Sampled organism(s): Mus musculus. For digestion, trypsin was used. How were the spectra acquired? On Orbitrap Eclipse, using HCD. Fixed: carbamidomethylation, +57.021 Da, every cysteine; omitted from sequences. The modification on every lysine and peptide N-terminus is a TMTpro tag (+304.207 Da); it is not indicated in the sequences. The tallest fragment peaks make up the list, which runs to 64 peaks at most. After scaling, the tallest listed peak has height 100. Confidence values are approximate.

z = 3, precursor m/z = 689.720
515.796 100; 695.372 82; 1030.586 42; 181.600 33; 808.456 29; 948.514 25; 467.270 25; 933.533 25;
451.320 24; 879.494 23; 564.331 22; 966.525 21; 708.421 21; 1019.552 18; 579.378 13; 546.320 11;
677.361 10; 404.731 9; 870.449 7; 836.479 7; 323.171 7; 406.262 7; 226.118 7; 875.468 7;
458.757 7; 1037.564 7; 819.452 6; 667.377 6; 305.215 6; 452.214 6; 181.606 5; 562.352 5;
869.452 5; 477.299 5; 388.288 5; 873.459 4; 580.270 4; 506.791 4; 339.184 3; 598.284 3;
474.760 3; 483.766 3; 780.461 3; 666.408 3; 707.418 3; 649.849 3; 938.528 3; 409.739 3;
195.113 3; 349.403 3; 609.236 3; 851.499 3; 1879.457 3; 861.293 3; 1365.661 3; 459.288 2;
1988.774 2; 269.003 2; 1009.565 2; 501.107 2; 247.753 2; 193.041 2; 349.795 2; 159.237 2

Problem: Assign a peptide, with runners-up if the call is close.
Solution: TASM[Oxidation]LAAAPPQEQK
P(correct): 0.95
Other possibilities: none in contention

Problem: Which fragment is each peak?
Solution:
515.796,y6(2+)
1030.586,y6
948.514,b7-H2O
467.270,y5(2+)
933.533,y5
451.320,y1
564.331,b3
966.525,b7
708.421,y3
1019.552,b8-H2O
579.378,y2
546.320,b3-H2O
836.479,y4
323.171,int PPQ
406.262,b1
226.118,int PQ
458.757,y5-NH3(2+)
1037.564,b8
819.452,y4-NH3
305.215,cleaved tag
452.214,int PPQE
562.352,y2-NH3
477.299,b2
580.270,int PPQEQ
506.791,y6-H2O(2+)
938.528,a7
409.739,y4-H2O(2+)
195.113,int PP
459.288,b2-H2O
1009.565,a8

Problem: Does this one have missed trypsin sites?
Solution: Count: 0.